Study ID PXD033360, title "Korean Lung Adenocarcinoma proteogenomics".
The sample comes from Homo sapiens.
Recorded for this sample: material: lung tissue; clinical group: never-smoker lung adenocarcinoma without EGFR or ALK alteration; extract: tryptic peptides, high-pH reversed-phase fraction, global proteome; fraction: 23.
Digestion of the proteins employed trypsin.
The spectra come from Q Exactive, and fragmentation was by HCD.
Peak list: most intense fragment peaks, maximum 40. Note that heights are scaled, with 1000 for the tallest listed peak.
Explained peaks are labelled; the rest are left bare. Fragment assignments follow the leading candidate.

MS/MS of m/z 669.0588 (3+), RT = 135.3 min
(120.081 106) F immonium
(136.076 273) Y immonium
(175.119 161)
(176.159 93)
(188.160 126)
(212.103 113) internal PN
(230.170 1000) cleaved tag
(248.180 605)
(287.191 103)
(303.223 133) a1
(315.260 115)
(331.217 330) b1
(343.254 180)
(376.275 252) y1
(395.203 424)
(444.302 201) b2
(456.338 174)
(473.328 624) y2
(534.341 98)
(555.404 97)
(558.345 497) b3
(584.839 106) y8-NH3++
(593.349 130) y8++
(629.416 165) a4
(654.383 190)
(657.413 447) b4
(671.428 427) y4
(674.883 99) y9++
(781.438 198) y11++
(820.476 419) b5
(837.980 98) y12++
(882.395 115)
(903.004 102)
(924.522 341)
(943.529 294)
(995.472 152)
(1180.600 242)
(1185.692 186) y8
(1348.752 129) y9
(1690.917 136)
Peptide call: (tmt)-TINVYPNFRPTPK(tmt)
Confidence: very strong
Other contenders: none
Formula: C88[13C]8H151N21[15N]2O23 | Share of listed intensity explained: 61% | Protein: NADH dehydrogenase [ubiquinone] 1 beta subcomplex subunit 4 (NDUFB4, O95168) | Precursor neutral mass: 2004.155 Da
Likely co-fragmented peptide: (tmt)-LLVGSEDYGR (2+, m/z 669.37): y1 175.119, y3 395.203, b2 456.338, b3 555.404, y8 882.395, b7 943.529, y9 995.472